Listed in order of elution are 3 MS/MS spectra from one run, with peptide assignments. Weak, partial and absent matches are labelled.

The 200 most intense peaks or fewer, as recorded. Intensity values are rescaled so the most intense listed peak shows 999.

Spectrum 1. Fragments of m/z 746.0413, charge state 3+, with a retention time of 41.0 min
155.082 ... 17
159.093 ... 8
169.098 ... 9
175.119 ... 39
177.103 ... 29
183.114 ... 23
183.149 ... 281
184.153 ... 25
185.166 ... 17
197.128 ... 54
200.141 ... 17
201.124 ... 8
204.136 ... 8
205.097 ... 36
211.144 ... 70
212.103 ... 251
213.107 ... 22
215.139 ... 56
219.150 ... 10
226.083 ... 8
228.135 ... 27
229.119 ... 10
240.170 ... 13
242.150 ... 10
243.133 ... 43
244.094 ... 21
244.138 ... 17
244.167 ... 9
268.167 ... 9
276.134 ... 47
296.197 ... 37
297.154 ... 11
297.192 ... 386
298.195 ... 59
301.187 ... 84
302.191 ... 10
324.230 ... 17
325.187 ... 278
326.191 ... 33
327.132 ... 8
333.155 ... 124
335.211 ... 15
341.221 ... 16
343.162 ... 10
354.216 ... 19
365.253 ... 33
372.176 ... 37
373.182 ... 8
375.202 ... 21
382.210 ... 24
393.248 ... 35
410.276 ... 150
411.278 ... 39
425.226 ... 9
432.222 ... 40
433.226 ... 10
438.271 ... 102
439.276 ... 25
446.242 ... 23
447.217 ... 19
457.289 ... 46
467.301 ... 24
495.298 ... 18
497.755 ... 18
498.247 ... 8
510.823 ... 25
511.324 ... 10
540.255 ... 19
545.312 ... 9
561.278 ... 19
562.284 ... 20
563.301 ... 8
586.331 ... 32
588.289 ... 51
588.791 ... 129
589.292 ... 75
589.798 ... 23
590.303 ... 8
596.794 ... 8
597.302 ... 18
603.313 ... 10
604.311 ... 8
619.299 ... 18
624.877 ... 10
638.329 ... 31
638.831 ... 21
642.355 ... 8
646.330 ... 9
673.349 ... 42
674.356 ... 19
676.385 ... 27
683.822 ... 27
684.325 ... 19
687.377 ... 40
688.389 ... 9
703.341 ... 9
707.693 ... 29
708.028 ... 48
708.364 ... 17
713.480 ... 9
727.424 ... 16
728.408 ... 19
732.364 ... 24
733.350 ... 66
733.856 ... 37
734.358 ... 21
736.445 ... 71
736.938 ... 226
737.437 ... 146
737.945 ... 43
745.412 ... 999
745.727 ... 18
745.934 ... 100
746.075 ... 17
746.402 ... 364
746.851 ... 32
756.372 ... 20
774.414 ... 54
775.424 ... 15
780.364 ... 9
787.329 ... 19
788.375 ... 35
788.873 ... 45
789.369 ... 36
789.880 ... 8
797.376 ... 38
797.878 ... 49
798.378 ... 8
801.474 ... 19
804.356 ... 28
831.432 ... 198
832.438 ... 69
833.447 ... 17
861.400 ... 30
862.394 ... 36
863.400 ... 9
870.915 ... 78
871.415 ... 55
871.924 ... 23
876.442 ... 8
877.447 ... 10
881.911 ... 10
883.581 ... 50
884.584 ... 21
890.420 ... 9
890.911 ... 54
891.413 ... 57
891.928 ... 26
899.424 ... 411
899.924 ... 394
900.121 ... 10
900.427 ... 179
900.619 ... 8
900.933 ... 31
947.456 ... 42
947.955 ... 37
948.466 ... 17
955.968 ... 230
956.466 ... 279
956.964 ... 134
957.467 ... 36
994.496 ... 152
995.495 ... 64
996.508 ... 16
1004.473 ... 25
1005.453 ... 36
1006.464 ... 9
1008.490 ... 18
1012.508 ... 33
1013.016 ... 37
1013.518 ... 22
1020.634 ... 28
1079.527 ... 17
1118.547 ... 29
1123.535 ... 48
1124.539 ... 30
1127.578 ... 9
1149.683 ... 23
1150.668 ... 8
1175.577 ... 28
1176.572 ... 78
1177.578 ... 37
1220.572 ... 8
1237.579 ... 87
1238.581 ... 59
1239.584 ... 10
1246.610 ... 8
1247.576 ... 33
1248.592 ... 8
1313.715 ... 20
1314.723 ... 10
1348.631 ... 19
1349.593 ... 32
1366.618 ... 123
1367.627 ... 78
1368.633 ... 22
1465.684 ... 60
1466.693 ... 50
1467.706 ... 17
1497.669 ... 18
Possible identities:
#1 GGPIIGFQVENEYGSTERPGK with an M+1 precursor (confidence 99%)
PTMs: none
Marked peaks: 155.08 is int. GP | 177.10 is int. GF-CO | 183.15 is int. PI-CO | 184.15 is int. PI-CO M+1 | 200.14 is int. QV-CO | 201.12 is int. VE-CO | 204.14 is y2 | 205.10 is int. GF | 211.14 is int. PI | 212.10 is b3 | 213.11 is b3 M+1 | 226.08 is int. EN-H2O | 228.14 is int. QV | 229.12 is int. VE | 244.09 is int. EN | 268.17 is int. GPI | 276.13 is int. FQ | 297.19 is a4 | 298.20 is a4 M+1 | 301.19 is y3 | 302.19 is y3 M+1 | 324.23 is int. PII | 325.19 is b4 | 326.19 is b4 M+1 | 333.16 is int. GFQ | 343.16 is int. VEN | 375.20 is int. FQV | 410.28 is a5 | 411.28 is a5 M+1 | 432.22 is int. GFQV | 433.23 is int. GFQV M+1 | 438.27 is b5 | 439.28 is y4-H2O | 446.24 is int. IGFQ | 457.29 is y4 | 467.30 is a6 | 495.30 is b6 | 497.76 is y9^2 | 586.33 is y5 | 619.30 is y11^2 | 642.36 is b7 | 683.82 is y12^2 | 684.33 is y12^2 M+1 | 687.38 is y6 | 707.69 is y19^3 | 708.03 is y19^3 M+1 | 708.36 is y19^3 M+2 | 733.35 is y13^2 | 733.86 is y13^2 M+1 | 734.36 is y13^2 M+2 | 774.41 is y7 | 775.42 is y7 M+1 | 788.38 is y14-H2O^2 | 788.87 is y14-NH3^2 | 789.37 is y14-NH3^2 M+1 | 797.38 is y14^2 | 797.88 is y14^2 M+1 | 798.38 is y14^2 M+2 | 831.43 is y8 | 832.44 is y8 M+1 | 833.45 is y8 M+2 | 862.39 is y15-NH3^2 | 870.92 is y15^2 | 871.42 is y15^2 M+1 | 871.92 is y15^2 M+2 | 890.42 is y16-H2O^2 | 890.91 is y16-NH3^2 | 891.41 is y16-NH3^2 M+1 | 899.42 is y16^2 | 899.92 is y16^2 M+1 | 900.43 is y16^2 M+2 | 900.93 is y16^2 M+3 | 947.46 is y17-NH3^2 | 947.96 is y17-NH3^2 M+1 | 955.97 is y17^2 | 956.47 is y17^2 M+1 | 956.96 is y17^2 M+2 | 957.47 is y17^2 M+3 | 994.50 is y9 | 995.50 is y9 M+1 | 1012.51 is y18^2 | 1013.02 is y18^2 M+1 | 1013.52 is y18^2 M+2 | 1123.54 is y10 | 1124.54 is y10 M+1 | 1237.58 is y11 | 1238.58 is y11 M+1 | 1239.58 is y11 M+2 | 1349.59 is y12-NH3 | 1366.62 is y12 | 1367.63 is y12 M+1 | 1368.63 is y12 M+2 | 1465.68 is y13 | 1466.69 is y13 M+1 | 1467.71 is y13 M+2

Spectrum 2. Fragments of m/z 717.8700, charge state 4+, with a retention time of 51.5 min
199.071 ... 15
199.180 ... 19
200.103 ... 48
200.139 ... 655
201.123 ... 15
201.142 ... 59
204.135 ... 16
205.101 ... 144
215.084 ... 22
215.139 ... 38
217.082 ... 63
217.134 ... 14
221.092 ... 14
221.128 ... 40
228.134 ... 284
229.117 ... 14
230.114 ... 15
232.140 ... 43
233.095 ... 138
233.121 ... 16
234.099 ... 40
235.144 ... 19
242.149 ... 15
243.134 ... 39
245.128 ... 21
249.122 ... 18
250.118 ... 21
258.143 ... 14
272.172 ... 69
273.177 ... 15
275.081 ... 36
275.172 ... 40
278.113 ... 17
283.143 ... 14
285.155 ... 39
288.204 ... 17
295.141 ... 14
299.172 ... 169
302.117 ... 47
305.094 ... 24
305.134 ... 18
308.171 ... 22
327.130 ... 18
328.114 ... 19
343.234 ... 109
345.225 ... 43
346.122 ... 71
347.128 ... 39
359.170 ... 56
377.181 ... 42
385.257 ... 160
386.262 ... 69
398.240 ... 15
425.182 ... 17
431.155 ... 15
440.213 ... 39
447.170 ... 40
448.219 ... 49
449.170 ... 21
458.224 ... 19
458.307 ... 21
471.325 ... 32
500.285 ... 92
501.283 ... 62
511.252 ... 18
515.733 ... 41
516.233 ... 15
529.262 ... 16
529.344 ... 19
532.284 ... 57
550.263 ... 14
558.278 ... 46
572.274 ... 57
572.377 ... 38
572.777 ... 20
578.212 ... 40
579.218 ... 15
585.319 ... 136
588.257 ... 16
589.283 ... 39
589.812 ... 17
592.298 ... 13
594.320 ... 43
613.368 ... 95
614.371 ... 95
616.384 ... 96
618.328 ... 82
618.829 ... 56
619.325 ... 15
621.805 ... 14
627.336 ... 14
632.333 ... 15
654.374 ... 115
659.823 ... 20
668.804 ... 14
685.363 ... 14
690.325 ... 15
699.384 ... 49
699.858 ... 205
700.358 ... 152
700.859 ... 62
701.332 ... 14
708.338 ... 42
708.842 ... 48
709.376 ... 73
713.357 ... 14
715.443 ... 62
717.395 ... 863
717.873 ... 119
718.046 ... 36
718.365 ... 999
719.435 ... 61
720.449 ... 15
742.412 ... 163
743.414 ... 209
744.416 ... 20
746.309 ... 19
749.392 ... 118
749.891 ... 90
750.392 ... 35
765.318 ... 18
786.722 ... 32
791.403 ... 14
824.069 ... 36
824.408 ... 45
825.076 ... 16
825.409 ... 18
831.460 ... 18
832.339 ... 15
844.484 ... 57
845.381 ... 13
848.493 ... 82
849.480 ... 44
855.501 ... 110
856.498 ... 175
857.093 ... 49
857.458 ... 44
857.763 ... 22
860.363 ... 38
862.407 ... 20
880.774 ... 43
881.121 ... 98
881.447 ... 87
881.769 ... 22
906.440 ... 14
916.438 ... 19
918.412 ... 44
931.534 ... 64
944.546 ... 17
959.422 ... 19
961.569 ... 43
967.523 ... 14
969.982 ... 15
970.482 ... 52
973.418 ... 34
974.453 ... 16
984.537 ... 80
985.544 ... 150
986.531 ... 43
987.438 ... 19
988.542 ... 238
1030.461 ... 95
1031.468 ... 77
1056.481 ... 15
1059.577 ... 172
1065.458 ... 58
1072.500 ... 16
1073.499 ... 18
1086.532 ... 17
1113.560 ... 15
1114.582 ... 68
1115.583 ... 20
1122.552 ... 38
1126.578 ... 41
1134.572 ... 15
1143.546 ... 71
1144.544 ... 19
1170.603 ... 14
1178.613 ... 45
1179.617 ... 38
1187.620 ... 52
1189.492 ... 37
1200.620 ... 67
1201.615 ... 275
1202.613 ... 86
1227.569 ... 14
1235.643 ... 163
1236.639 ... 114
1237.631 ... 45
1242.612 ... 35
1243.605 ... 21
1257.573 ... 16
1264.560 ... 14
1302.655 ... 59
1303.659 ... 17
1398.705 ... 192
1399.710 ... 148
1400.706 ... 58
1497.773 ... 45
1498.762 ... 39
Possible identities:
#1 NIAVNLDKDC[+57.0215]NIVYGGC[+57.0215]LEFTKPVK with an M+1 precursor (confidence 95%)
PTMs: carbamidomethylation on C10 and carbamidomethylation on C17
Marked peaks: 200.14 is a2 | 201.14 is a2 M+1 | 228.13 is b2 | 275.08 is int. GGC[+57.0215] | 278.11 is int. YGG | 285.16 is int. AVN | 299.17 is b3 | 343.23 is y3 | 377.18 is int. VYGG | 398.24 is b4 | 471.33 is y4 | 572.27 is b10^2 | 572.38 is y5 | 572.78 is b10^2 M+1 | 589.81 is y10^2 | 618.33 is y11^2 | 618.83 is y11^2 M+1 | 619.33 is y11^2 M+2 | 699.86 is y12^2 | 700.36 is y12^2 M+1 | 700.86 is y12^2 M+2 | 713.36 is parent-NH3^4 | 749.39 is y13^2 | 749.89 is y13^2 M+1 | 750.39 is y13^2 M+2 | 824.07 is y21^3 | 824.41 is y21^3 M+1 | 831.46 is y7-NH3 | 848.49 is y7 | 857.09 is y22^3 | 880.77 is y23^3 | 944.55 is y8-NH3 | 961.57 is y8 | 1143.55 is b10 | 1144.54 is b10 M+1 | 1178.61 is y10 | 1179.62 is y10 M+1 | 1235.64 is y11 | 1236.64 is y11 M+1 | 1257.57 is b11 | 1398.71 is y12 | 1399.71 is y12 M+1 | 1400.71 is y12 M+2 | 1497.77 is y13

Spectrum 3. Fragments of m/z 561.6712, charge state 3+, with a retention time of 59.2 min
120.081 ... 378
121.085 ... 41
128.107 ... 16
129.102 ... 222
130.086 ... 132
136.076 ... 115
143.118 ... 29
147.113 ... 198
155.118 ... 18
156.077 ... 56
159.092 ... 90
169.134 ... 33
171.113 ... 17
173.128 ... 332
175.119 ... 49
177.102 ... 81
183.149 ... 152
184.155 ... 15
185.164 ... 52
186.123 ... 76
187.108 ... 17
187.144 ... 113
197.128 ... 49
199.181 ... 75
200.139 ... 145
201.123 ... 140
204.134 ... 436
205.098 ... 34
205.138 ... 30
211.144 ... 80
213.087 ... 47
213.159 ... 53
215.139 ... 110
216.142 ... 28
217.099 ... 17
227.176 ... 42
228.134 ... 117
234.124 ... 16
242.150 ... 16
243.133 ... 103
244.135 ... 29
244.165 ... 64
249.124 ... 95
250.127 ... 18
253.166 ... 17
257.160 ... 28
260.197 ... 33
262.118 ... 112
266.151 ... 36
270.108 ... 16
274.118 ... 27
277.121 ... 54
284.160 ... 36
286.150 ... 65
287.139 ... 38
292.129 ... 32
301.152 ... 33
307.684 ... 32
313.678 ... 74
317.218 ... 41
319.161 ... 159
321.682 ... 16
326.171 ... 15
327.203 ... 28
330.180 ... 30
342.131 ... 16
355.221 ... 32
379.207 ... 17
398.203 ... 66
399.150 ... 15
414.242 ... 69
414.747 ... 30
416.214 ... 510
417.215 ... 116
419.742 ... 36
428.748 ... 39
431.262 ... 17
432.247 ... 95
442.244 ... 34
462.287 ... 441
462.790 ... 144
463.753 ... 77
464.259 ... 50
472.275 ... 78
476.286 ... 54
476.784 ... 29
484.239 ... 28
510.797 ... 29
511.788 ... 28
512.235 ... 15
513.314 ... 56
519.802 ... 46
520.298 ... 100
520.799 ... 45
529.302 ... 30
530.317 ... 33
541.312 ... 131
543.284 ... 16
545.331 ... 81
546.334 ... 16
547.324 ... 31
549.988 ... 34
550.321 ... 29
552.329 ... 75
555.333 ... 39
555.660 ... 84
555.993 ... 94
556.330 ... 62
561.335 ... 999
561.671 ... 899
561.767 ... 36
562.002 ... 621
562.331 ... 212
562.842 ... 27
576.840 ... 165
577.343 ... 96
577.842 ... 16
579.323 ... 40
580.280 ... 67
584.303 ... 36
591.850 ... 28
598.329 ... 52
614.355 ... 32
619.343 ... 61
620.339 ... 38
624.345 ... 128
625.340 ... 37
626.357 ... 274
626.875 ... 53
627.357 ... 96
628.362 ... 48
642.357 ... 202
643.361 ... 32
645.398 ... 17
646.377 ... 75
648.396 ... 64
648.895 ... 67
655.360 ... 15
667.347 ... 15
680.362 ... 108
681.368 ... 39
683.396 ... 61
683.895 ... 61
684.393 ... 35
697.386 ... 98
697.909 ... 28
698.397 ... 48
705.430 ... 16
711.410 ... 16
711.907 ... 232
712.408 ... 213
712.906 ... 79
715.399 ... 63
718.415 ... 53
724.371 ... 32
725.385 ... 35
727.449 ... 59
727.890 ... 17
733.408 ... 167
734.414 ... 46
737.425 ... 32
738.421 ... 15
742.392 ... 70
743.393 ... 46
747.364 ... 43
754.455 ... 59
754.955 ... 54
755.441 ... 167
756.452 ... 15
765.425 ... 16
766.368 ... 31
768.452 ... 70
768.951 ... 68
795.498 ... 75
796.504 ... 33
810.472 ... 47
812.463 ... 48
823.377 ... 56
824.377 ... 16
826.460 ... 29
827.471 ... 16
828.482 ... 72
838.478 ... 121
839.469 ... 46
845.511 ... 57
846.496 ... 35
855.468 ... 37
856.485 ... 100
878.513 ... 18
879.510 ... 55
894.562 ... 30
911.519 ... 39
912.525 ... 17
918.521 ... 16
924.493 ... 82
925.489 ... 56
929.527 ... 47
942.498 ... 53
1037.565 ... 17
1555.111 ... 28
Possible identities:
#1 RREEILELLVNGLK with an M+1 precursor (confidence 80%)
#2 another sequence or form (confidence 20%)
Marked peaks: 129.10 is y1-H2O | 130.09 is y1-NH3 | 147.11 is y1 | 260.20 is y2 | 286.15 is b4^2 | 317.22 is y3 | 431.26 is y4 | 463.75 is b7^2 | 464.26 is b7^2 M+1 | 511.79 is b8-NH3^2 | 520.30 is b8^2 | 520.80 is b8^2 M+1 | 555.33 is parent-H2O^3 | 555.66 is parent-NH3^3 | 555.99 is parent-NH3^3 M+1 | 556.33 is parent-NH3^3 M+2 | 561.34 is parent^3 | 561.67 is parent^3 M+1 | 562.00 is parent^3 M+2 | 576.84 is b9^2 | 577.34 is b9^2 M+1 | 577.84 is b9^2 M+2 | 667.35 is b5-NH3 | 683.40 is b11^2 | 683.90 is b11^2 M+1 | 684.39 is b11^2 M+2 | 711.91 is b12^2 | 712.41 is b12^2 M+1 | 712.91 is b12^2 M+2 | 768.45 is b13^2 | 768.95 is b13^2 M+1

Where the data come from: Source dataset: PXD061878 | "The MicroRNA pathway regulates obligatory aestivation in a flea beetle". Organism(s): Psylliodes chrysocephalus. Experimental condition: material: whole body, adult females (pool of 4). Protein digestion was performed with trypsin. Data were collected with HCD fragmentation on Q Exactive.